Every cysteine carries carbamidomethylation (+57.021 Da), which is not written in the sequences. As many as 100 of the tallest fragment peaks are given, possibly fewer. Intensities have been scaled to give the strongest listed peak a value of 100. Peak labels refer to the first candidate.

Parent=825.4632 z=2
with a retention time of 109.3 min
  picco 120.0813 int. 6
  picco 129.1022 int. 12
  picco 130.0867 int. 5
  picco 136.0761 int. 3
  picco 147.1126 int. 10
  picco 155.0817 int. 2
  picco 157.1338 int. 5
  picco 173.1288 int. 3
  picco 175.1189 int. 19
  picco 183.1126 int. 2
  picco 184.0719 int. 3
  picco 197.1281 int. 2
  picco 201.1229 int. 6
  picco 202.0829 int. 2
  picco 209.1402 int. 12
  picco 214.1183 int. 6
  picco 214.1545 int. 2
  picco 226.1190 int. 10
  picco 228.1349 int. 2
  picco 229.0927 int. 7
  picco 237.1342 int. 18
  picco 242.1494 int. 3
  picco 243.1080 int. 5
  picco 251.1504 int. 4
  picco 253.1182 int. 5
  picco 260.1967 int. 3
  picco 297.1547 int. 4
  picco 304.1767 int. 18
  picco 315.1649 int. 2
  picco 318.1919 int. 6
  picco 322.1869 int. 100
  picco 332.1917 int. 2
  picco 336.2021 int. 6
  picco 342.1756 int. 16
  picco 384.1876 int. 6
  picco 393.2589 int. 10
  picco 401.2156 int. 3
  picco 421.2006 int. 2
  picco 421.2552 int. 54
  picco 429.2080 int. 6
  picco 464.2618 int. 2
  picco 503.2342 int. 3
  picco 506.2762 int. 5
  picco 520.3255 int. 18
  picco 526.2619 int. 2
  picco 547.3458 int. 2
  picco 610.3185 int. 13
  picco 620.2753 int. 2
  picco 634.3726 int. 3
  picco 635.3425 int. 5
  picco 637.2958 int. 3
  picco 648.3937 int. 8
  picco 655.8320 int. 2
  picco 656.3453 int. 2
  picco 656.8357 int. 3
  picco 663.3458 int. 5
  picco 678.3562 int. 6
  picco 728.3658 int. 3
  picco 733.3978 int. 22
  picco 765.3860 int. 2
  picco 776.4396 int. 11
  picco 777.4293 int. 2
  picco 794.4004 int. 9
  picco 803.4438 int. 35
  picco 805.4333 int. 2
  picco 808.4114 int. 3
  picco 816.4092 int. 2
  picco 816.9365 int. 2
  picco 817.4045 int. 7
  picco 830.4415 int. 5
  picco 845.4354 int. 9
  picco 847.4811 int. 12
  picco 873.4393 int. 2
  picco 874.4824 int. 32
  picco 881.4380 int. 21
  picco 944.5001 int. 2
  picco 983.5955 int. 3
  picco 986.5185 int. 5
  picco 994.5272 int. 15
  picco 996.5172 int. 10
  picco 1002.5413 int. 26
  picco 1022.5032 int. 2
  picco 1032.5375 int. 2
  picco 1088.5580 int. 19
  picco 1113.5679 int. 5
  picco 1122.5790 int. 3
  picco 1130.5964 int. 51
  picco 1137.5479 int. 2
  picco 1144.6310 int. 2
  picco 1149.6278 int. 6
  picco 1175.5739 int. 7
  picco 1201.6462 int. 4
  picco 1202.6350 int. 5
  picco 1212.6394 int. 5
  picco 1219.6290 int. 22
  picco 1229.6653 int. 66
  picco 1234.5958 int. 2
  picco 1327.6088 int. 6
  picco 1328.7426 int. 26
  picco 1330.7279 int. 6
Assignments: 175.1189 [y1]; 506.2762 [y4]; 803.4438 [y7]; 874.4824 [y8]; 1002.5413 [y9]; 1130.5964 [y10]; 1229.6653 [y11]; 1328.7426 [y12]; 733.3978 [y13^2]; 322.1869 [b3]; 421.2552 [b4]; 520.3255 [b5]; 776.4396 [b7]; 847.4811 [b8]; 1113.5679 [y10-NH3]; 1212.6394 [y11-NH3]; 304.1767 [b3-H2O]; 830.4415 [b8-NH3]; 464.2618 [b9-NH3^2]; 157.1338 [a2]; 393.2589 [a4]; 173.1288 [int. TV-CO]; 183.1126 [int. TV-H2O]; 201.1229 [int. TV]; 209.1402 [int. HV-CO]; 228.1349 [int. VQ]; 237.1342 [int. HV]; 251.1504 [int. IH]; 297.1547 [int. QAP]; 336.2021 [int. HVV]
Suggested sequence: AIHVVQQAPTVTMVR - 0.99
PTMs: none
Monoisotopic mass: 1648.9083 Da
Precursor mass error: +2.2 ppm
Protein: Forkhead box protein K1 (FOXK1, P85037)
Taxon: Homo sapiens
Neutral mass: 1648.912 Da
Order not shown by the fragments: A1-I2, P9-V11, T12-V14

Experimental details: Derived from Homo sapiens. Conditions of this sample: strain: LoVo. Which fragmentation method? HCD.